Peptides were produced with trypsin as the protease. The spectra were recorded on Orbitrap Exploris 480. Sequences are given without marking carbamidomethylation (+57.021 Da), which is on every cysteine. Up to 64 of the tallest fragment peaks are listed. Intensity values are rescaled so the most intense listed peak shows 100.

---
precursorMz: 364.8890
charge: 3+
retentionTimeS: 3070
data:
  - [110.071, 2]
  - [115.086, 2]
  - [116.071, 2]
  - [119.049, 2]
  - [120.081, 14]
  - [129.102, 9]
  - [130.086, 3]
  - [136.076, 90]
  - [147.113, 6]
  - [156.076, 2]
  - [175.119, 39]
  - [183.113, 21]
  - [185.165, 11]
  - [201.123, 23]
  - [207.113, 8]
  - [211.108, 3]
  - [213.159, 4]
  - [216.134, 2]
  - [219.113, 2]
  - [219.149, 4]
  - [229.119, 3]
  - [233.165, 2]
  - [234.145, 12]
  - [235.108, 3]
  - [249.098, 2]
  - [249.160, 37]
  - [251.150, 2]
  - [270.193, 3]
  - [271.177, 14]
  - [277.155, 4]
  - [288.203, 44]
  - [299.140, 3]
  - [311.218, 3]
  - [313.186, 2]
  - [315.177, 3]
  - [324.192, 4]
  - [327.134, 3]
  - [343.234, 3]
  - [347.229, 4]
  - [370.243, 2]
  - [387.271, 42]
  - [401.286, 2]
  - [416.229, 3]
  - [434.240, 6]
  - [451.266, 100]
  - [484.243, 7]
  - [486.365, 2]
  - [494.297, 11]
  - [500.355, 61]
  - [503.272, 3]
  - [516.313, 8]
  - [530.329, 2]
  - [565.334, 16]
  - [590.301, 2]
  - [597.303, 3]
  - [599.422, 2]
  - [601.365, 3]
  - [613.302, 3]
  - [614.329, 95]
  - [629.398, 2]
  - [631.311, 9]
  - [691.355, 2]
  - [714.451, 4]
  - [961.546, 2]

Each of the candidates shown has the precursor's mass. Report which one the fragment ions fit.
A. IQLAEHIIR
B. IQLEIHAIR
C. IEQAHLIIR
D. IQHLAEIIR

Final answer: D, IQHLAEIIR. Count the b and y ions that match: 3 for A, 2 for B, 3 for C and 6 for D.

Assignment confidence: 99%
Peak annotations: 451.266: b8-NH3^2; 288.203: y2; 175.119: y1; 271.177: y2-NH3; 714.451: y6; 270.193: y2-H2O; 601.365: y5; 110.071: imm. H; 530.329: y4; 401.286: y3